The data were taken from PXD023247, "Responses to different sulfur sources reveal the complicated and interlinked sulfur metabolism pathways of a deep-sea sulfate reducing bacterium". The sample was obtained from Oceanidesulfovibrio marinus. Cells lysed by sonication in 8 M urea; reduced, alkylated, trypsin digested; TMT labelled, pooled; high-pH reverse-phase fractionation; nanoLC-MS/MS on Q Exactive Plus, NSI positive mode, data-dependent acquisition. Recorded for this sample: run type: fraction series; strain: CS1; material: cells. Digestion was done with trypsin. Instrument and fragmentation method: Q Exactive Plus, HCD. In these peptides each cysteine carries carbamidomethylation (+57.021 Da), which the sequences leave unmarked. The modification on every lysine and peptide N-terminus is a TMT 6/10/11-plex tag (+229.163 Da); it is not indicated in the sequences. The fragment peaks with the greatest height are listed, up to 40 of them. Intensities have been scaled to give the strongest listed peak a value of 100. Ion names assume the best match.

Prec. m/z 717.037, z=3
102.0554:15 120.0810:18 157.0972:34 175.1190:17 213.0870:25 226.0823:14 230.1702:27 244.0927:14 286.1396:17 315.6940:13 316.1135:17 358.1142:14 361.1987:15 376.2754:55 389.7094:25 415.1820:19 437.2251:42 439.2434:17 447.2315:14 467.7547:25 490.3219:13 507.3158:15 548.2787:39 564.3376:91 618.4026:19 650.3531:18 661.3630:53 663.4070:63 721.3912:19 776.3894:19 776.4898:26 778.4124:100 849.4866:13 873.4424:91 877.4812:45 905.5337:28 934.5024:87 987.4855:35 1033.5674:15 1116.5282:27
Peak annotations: y1+ (175.12) | y4+ (447.23) | y5+ (548.28) | y6+ (661.36) | y7+ (776.39) | y8+ (873.44) | y8++ (437.23) | y9+ (987.49) | y10+ (1116.53) | b2+ (490.32) | b3+ (650.35) | b4+ (721.39) | b5+ (778.41) | b6+ (877.48) | b7+ (934.50) | b8+ (1033.57) | a6+ (849.49) | internal GV (157.10) | internal PD (213.09) | internal EN-H2O (226.08) | internal EN (244.09) | internal GVE (286.14) | imm. E (102.06) | imm. F (120.08) | cleaved tag (230.17)
Proposed sequence: LFCAGVGVENPDITNASR, 99%
Molecular formula: C89[13C]4H150N25[15N]O30S
Monoisotopic mass: 2148.0836 Da
Share of listed intensity explained: 65%
Cleavages seen: 14 of 17
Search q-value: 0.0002
Order not shown by the fragments: L1-F2, N15-S17